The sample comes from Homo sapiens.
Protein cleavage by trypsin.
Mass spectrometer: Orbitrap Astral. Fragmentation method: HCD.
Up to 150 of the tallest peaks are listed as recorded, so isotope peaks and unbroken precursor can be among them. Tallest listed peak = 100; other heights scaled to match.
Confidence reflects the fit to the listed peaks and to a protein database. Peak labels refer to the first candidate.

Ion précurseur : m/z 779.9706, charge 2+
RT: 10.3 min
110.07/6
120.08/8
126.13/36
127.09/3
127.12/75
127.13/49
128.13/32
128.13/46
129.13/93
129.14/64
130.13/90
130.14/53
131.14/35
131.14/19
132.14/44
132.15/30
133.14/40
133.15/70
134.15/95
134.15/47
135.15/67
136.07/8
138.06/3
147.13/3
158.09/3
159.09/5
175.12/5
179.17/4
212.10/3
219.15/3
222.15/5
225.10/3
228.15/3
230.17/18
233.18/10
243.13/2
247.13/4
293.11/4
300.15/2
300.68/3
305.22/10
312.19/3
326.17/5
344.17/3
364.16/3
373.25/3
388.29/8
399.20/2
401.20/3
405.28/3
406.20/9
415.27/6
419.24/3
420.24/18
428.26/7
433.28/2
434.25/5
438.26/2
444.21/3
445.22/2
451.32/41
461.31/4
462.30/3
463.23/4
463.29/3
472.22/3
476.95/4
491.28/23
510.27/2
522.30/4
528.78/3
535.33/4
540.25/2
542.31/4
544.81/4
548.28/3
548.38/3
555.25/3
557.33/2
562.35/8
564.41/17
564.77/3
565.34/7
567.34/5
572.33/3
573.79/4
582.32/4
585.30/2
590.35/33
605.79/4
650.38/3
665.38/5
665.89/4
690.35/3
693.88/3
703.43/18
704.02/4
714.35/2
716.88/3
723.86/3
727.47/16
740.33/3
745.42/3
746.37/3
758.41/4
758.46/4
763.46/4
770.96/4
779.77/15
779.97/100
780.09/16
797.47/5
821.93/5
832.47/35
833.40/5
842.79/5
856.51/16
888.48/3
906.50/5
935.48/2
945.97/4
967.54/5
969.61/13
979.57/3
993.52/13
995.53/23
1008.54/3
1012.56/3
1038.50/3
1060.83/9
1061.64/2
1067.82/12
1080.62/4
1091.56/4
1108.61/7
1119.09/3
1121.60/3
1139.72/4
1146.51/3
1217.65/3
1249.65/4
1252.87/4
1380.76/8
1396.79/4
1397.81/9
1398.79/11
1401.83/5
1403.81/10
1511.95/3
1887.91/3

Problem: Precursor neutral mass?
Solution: M = (m/z − 1.00728) × 2 = 1557.927 Da.

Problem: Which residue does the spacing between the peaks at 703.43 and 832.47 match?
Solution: Observed 129.04, residue mass 129.04, matched to glutamate (E).

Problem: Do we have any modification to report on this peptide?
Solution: Yes. Mods: a TMTpro tag on the N-terminus and a TMTpro tag on K8.

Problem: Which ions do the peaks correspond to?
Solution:
451.32,y1
564.41,y2
727.47,y3
856.51,y4
969.61,y5
1139.72,y7
420.24,b1
491.28,b2
590.35,b3
703.43,b4
832.47,b5
995.53,b6
1108.61,b7
572.33,b3-H2O
463.29,a2
562.35,a3
967.54,a6
1080.62,a7
770.96,prec-H2O++
779.97,prec++
243.13,internal LE
293.11,internal EY
406.20,internal LEY
136.07,immonium Y
126.13,tag reporter
127.12,tag reporter
127.13,tag reporter
128.13,tag reporter
128.13,tag reporter
129.13,tag reporter
129.14,tag reporter
130.13,tag reporter
130.14,tag reporter
131.14,tag reporter
131.14,tag reporter
132.14,tag reporter
132.15,tag reporter
133.14,tag reporter
133.15,tag reporter
134.15,tag reporter
134.15,tag reporter
135.15,tag reporter

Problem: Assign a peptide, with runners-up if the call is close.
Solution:
1. [TMTpro]-DAVLEYLK[TMTpro], probability 99%

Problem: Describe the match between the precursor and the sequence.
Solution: The deviation from the calculated m/z of 779.9704 is +0.2 ppm.

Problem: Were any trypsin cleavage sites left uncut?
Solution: It has none.

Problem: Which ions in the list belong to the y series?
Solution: y1, y2, y3, y4, y5 and y7.